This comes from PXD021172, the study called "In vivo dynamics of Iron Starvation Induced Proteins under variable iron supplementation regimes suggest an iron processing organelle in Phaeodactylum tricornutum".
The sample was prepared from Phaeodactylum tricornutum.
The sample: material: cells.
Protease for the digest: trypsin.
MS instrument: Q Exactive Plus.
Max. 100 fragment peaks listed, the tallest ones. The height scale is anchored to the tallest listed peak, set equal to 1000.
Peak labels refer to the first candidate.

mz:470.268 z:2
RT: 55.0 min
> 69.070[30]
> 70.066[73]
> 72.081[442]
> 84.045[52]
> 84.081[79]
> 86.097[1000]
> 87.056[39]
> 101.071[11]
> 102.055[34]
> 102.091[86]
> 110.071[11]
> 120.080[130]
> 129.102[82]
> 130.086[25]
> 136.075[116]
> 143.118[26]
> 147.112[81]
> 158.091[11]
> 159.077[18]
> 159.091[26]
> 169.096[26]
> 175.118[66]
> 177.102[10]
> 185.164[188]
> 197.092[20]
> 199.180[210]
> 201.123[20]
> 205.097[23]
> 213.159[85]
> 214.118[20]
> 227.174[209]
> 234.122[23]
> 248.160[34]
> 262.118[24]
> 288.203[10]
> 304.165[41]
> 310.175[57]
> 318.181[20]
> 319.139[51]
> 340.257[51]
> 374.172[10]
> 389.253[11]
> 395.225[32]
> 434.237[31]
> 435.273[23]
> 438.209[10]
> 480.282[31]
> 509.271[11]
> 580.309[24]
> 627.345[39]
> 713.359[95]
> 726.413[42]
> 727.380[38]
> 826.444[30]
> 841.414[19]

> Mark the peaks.
147.112 y1 +K; 248.160 y2 +T; 395.225 y3 +F; 509.271 y4 +N; 713.359 y6 +GF; 826.444 y7 +L; 227.174 b2 +IL; 129.102 y1-H2O; 130.086 y1-NH3; 199.180 a2; 177.102 GF-CO internal; 205.097 GF internal; 234.122 FN-CO internal; 262.118 FN internal; 318.181 LGF internal; 319.139 GFN internal; 84.081 K-NH3 immonium; 86.097 L/I immonium; 87.056 N immonium; 120.080 F immonium

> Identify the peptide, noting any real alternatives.
ILGFNFTK
Estimated probability: 0.99

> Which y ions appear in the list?
y1, y2, y3, y4, y6 and y7.

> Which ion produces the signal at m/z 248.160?
m/z 248.160 is assigned as y2, that is, the last 2 residues (TK), charge 1+.

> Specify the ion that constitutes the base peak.
The peak at m/z 86.097 is the ion L/I immonium, which here means the immonium ion of leucine or isoleucine.